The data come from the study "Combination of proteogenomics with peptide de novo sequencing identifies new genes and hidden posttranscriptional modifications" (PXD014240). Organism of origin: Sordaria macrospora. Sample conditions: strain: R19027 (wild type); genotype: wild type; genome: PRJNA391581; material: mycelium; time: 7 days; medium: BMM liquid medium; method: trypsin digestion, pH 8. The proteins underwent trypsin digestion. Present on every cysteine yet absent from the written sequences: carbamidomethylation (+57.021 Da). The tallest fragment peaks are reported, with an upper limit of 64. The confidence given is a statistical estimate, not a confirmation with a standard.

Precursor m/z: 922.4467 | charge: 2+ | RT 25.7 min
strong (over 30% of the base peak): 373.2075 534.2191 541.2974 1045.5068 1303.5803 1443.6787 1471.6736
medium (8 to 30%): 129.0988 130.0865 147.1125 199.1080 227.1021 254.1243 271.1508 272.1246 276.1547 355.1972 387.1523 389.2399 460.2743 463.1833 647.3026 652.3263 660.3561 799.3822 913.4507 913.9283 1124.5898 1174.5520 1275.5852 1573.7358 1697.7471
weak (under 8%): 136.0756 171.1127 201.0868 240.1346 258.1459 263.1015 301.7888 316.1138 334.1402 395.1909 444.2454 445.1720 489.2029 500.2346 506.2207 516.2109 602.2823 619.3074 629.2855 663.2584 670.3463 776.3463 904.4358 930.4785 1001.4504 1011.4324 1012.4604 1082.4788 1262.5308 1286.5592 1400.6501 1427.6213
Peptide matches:
1) SLKDPADM(ox)HAWGVLCK | leaning
Labelled peaks:
y1-NH3	130.09
y1	147.11
b4	444.25
b5	541.30
precursor-H2O^2	913.45
precursor-NH3^2	913.93
b10	1082.48
y11-NH3	1286.56
y11	1303.58
y12	1400.65
b15	1697.75